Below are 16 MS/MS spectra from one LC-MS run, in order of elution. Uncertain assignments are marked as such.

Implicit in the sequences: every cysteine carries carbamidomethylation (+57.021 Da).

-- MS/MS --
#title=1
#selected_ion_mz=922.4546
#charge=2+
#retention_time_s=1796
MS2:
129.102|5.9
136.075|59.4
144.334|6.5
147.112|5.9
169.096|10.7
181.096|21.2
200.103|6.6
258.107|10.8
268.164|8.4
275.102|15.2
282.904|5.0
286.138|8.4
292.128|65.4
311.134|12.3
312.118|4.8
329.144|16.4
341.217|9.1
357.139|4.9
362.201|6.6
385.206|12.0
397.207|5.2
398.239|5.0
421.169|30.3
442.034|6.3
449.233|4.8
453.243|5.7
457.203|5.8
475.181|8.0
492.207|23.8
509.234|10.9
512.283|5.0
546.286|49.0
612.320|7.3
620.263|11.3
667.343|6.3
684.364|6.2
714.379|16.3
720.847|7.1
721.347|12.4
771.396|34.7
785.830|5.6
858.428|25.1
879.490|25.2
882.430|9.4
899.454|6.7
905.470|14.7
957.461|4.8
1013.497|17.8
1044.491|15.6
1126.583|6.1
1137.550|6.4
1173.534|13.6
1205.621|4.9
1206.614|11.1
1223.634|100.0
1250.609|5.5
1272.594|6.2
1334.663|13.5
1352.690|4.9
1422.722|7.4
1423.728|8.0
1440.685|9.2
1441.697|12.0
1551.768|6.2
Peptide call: unassigned

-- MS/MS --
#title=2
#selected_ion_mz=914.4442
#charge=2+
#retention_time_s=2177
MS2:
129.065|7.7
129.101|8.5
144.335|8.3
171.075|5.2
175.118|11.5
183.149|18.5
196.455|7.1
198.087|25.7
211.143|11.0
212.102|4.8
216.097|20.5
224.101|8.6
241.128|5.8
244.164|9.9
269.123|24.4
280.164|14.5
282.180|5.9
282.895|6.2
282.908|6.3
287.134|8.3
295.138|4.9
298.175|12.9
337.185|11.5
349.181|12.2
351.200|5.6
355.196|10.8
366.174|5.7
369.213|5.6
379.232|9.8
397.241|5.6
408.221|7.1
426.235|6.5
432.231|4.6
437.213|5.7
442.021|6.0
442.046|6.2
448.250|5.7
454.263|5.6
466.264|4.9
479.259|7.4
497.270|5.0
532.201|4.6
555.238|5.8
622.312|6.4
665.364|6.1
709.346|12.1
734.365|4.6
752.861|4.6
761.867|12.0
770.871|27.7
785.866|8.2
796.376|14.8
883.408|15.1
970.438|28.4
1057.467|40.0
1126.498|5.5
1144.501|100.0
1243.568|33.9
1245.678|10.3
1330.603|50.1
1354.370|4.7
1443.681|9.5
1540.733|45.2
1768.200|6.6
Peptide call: unidentified

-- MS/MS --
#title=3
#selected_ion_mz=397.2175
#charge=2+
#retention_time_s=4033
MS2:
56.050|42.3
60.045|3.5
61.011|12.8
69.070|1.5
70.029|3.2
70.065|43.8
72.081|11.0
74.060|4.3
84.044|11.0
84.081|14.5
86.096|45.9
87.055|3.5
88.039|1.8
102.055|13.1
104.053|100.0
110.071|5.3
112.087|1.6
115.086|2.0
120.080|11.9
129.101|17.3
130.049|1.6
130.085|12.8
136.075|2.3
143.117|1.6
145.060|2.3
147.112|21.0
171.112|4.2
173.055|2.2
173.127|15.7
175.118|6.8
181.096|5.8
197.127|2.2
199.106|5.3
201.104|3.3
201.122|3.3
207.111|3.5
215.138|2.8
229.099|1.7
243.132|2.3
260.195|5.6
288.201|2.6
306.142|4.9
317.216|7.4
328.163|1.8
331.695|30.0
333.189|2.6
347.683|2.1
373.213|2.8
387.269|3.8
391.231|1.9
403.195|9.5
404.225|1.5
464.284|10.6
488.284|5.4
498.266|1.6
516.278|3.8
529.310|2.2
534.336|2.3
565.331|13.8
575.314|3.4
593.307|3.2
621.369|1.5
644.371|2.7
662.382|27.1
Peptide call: MPTFGIK
How sure: high, 95%
Also possible: none close
PTMs: none
Mass error: +0.1 ppm
Explained intensity: 68%
Bond coverage: 6 of 6
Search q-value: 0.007
Organism: Sparus aurata
Peak labels:
  70.065 immonium P
  74.060 immonium T
  84.081 immonium K-NH3
  86.096 immonium L/I
  104.053 immonium M
  120.080 immonium F
  129.101 y1-H2O
  130.085 y1-NH3
  143.117 internal GI-CO
  147.112 y1
  171.112 internal GI
  181.096 internal PT-H2O
  199.106 internal PT
  201.104 a2
  229.099 b2
  260.195 y2
  306.142 internal TFG
  317.216 y3
  331.695 y6++
  403.195 internal PTFG
  464.284 y4
  516.278 internal PTFGI
  565.331 y5
  644.371 y6-H2O
  662.382 y6

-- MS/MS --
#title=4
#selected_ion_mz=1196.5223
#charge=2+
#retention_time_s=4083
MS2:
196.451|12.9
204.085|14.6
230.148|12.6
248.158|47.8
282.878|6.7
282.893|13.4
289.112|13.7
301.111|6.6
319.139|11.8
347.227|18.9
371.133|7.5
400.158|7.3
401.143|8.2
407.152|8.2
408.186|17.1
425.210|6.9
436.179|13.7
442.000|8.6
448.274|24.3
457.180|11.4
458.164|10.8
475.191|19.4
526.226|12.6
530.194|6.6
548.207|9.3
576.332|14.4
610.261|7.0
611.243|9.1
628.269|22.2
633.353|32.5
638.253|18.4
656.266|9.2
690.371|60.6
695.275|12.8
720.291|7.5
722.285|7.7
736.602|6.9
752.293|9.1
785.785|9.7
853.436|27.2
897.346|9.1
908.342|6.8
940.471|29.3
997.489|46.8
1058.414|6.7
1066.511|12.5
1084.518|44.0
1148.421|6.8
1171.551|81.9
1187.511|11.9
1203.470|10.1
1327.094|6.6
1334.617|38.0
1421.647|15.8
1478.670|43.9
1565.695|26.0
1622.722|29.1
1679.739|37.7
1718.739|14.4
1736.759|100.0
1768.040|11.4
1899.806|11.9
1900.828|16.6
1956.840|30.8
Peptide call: no confident match

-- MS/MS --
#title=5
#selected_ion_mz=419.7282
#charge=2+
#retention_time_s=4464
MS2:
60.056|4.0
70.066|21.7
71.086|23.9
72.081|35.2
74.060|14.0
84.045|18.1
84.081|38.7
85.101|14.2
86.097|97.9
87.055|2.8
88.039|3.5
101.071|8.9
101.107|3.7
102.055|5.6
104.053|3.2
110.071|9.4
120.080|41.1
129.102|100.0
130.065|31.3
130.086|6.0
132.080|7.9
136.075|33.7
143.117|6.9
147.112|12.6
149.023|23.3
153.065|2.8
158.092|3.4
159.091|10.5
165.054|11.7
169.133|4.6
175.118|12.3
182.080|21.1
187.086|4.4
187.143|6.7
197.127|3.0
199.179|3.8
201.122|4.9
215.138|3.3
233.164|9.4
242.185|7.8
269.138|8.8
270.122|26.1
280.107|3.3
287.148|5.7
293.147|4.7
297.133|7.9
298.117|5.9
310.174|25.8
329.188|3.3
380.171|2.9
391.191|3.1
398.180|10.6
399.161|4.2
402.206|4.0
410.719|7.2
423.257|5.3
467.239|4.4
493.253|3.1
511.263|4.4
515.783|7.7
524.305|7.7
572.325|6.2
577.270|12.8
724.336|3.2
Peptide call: none found

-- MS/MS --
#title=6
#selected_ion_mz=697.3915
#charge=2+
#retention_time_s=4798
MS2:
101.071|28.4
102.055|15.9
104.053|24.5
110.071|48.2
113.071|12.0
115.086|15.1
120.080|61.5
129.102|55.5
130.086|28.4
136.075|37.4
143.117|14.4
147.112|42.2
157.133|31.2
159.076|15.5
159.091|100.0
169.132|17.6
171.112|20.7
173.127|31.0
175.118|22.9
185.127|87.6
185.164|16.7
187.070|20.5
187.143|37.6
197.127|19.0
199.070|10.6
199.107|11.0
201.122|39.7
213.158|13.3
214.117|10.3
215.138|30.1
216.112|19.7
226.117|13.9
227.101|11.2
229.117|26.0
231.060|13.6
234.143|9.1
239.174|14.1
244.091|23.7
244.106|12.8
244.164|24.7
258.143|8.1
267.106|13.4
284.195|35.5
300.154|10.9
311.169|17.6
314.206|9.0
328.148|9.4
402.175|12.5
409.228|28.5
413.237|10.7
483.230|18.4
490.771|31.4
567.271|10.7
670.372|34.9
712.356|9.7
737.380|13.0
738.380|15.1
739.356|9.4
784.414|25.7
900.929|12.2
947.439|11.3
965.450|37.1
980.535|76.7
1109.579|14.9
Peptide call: no confident match

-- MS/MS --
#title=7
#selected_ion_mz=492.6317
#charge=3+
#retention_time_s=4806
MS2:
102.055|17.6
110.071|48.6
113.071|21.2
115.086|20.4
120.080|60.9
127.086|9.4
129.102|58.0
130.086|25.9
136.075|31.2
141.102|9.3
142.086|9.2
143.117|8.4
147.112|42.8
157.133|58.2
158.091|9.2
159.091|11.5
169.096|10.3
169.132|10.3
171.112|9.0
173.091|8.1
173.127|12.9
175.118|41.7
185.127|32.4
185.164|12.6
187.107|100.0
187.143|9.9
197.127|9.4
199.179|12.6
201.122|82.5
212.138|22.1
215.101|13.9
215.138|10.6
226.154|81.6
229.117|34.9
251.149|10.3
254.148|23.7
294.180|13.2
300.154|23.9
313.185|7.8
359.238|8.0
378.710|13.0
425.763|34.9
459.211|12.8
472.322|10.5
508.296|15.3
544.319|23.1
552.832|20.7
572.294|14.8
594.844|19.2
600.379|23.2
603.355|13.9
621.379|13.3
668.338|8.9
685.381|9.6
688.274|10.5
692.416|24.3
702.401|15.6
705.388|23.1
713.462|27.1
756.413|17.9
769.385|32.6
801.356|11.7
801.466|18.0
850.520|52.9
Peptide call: not identified

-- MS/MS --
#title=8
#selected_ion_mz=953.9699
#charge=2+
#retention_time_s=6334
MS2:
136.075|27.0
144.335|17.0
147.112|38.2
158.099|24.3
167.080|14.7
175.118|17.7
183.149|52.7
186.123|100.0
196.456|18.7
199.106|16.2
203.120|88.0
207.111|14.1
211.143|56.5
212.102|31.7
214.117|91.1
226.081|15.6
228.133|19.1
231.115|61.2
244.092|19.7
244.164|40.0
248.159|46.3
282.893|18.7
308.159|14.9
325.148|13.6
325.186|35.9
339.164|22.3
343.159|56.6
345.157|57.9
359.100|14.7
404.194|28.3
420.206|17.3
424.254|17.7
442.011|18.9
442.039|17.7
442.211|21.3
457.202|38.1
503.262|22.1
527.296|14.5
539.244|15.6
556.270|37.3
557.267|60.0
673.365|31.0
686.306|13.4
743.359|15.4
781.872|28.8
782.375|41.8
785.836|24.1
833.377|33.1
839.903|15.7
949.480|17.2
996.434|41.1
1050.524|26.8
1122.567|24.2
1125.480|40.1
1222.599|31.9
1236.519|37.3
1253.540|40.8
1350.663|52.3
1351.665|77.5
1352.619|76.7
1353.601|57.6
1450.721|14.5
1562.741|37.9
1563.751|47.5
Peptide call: no reliable match

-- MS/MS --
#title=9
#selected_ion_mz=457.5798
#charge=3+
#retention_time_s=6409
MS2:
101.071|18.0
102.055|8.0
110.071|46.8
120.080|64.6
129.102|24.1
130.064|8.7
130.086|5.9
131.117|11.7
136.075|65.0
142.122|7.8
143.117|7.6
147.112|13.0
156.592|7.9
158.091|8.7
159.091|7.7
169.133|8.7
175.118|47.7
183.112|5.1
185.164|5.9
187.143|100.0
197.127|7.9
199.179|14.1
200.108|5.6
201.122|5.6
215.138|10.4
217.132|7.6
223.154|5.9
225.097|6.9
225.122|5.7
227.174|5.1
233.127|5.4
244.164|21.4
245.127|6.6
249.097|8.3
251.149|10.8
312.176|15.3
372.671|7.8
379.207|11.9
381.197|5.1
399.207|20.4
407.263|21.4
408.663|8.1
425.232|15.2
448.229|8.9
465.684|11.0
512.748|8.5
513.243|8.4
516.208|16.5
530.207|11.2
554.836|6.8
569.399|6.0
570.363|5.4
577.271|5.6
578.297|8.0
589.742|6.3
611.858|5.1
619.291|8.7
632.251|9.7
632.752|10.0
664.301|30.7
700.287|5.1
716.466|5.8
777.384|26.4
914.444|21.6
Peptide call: unassigned

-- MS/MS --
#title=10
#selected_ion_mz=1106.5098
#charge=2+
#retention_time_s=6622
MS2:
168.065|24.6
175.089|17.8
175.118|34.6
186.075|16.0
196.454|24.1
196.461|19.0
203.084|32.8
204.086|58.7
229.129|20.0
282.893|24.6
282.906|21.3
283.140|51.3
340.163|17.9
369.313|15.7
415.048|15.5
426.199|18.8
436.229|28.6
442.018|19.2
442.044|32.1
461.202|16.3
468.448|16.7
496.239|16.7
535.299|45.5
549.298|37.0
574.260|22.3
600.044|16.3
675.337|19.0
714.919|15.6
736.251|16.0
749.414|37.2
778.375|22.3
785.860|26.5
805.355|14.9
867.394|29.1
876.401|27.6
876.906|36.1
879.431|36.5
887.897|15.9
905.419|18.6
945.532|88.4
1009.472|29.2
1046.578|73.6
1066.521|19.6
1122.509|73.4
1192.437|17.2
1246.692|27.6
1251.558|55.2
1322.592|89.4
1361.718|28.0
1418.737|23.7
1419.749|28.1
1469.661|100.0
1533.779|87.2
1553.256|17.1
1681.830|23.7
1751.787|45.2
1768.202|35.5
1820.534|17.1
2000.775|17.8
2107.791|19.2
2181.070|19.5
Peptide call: not identified

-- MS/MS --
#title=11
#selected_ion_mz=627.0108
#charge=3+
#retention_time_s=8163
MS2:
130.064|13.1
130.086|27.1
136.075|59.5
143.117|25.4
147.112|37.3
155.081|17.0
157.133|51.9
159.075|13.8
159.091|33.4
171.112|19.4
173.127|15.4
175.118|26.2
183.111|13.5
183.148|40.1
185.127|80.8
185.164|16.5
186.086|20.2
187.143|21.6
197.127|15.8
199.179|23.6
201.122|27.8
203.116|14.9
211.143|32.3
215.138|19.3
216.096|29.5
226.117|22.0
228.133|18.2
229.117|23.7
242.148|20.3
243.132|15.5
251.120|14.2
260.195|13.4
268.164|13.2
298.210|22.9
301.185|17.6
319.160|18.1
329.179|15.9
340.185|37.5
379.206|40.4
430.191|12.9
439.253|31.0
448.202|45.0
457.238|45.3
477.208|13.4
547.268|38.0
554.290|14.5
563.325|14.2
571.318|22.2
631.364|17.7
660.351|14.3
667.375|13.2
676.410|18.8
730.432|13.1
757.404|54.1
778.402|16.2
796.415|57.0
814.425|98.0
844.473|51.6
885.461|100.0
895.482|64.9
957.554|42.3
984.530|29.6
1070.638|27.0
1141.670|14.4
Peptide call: IPGVENQFNLTLSYKR
How sure: very low, 35%
Also possible: none close
Peak labels:
  136.075 immonium Y
  175.118 y1
  183.148 a2
  211.143 b2
  268.164 b3
  571.318 y9++

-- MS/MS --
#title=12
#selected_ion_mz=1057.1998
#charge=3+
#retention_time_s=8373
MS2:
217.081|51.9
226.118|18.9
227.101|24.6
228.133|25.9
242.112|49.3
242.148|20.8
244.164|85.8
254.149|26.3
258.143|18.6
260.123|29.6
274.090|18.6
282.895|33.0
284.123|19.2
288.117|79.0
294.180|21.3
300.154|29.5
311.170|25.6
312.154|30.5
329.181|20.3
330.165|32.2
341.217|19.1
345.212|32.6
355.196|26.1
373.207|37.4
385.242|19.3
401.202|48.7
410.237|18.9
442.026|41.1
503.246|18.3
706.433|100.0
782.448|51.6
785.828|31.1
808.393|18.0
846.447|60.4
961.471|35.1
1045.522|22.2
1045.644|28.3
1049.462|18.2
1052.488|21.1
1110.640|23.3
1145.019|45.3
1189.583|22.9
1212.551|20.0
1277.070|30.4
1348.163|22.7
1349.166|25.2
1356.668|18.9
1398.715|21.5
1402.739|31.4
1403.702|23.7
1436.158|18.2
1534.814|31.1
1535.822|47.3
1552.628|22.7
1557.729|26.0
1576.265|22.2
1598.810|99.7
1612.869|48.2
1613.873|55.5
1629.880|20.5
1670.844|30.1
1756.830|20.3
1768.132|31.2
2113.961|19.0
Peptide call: no reliable match

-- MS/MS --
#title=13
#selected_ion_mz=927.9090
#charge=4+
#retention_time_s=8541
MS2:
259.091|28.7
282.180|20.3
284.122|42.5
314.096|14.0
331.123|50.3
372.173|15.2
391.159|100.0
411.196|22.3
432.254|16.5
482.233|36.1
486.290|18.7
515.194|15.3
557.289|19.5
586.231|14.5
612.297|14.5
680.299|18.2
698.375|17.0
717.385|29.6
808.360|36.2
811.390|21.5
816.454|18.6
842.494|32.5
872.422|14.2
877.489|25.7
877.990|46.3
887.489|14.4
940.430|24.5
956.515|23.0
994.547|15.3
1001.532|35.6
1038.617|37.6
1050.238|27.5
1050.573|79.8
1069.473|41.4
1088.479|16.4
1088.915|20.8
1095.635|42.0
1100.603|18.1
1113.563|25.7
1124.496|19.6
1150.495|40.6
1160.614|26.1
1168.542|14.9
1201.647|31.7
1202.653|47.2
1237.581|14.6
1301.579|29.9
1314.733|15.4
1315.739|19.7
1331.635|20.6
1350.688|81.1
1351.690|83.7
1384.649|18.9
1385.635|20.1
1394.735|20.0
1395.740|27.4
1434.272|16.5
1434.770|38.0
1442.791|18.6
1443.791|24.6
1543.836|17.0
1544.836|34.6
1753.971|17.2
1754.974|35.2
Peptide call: no reliable match
Some peaks fit a peptide that may have been co-isolated: ILSQDPALPNDRLFEIQPITGAITVNAVGLDREK [z=4] - y3 432.254, b5 557.289, y6 717.385, y7 816.454, y8 887.489, y9 1001.532, y10 1100.603, y11 1201.647, y12 1314.733, y14 1442.791, y15 1543.836, y17 1753.971

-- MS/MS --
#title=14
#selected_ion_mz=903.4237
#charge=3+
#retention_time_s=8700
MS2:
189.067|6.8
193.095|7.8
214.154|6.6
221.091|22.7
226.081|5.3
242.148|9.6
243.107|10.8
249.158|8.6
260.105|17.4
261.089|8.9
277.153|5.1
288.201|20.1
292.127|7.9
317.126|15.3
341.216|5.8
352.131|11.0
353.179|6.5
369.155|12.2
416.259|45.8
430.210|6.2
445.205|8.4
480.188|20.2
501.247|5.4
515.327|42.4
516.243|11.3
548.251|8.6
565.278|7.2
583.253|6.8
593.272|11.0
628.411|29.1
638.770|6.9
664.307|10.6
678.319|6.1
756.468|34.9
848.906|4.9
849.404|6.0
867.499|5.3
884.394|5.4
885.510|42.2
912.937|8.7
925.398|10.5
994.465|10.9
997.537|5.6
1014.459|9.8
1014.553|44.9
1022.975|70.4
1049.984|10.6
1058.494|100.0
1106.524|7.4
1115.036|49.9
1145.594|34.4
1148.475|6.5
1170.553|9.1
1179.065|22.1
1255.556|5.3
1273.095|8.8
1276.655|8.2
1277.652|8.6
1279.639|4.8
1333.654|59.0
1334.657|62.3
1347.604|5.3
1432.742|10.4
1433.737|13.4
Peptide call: unknown

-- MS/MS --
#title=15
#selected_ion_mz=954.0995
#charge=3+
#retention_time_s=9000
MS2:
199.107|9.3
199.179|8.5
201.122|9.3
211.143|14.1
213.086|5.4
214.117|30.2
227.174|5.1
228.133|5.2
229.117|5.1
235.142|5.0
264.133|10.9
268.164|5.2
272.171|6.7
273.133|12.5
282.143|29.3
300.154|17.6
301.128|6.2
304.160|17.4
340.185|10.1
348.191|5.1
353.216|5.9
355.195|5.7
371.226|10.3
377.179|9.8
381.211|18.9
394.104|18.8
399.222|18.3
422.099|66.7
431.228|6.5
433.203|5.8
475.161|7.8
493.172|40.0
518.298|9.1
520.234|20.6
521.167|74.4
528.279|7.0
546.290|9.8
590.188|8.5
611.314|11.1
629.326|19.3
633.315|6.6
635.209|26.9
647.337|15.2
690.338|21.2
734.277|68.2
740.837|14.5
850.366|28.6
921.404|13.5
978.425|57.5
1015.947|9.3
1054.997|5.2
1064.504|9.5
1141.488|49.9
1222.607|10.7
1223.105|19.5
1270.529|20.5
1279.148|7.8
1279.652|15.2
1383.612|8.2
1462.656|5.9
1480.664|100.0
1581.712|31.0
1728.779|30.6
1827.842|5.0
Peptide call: unknown

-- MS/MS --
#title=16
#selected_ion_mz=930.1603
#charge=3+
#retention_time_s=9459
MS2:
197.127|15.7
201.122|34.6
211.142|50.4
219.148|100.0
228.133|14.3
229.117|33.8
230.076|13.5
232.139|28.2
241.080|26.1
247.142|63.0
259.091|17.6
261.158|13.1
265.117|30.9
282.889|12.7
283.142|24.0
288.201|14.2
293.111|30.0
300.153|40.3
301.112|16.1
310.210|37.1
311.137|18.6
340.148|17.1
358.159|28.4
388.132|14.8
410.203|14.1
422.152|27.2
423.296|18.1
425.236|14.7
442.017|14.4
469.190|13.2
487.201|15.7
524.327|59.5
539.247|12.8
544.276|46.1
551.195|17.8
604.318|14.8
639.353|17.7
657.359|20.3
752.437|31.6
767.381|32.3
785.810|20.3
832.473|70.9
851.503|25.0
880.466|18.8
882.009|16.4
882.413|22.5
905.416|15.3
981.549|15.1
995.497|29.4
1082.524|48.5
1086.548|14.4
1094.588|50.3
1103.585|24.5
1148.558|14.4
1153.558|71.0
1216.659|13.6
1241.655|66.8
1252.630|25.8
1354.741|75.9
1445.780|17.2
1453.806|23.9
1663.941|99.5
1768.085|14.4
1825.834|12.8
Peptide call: unknown

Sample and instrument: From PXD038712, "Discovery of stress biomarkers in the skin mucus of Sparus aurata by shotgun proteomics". The sample was taken from Sparus aurata. Experimental condition: material: skin mucus; treatment: hypoxia. Cleaved with trypsin. MS used: Q Exactive.